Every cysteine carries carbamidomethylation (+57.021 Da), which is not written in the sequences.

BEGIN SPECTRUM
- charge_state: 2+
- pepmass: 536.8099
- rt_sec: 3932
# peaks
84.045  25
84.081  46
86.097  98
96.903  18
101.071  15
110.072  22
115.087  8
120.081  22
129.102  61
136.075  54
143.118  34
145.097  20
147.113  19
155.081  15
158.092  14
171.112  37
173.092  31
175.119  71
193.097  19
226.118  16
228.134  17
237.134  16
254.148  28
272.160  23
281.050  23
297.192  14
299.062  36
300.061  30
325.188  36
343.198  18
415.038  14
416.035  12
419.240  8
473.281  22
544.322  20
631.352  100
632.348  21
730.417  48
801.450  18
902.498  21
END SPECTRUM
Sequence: VATAVSAAVQR
Probability: 99%
Elemental formula: C45H81N15O15; Monoisotopic mass: 1071.6037 Da; Error: +1.5 ppm; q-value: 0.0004; Neutral mass: 1071.605 Da
Assignments: 84.05 = imm(Q-NH3), 101.07 = imm(Q), 143.12 = a2, 145.10 = internal-AT-CO, 155.08 = internal-AT-H2O, 158.09 = y1-NH3, 171.11 = b2, 173.09 = internal-AT, 175.12 = y1, 228.13 = internal-VQ, 254.15 = b3-H2O, 272.16 = b3, 325.19 = b4-H2O, 343.20 = b4, 473.28 = y4, 544.32 = y5, 631.35 = y6, 730.42 = y7, 801.45 = y8, 902.50 = y9

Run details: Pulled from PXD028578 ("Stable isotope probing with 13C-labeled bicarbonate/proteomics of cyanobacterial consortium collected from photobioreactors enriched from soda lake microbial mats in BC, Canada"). Sample species: Phormidium sp. OSCR. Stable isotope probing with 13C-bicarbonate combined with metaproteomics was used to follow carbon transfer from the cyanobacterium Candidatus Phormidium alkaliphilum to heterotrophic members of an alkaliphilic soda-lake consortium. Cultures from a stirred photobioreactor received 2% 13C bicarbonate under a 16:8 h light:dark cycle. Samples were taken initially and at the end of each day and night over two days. The sample: material: cell pellet; treatment: 13C-bicarbonate (2% 13C); setting: stirred photobioreactor, 16:8 h light:dark. The proteins underwent trypsin digestion. MS instrument: Q Exactive | fragmentation: HCD.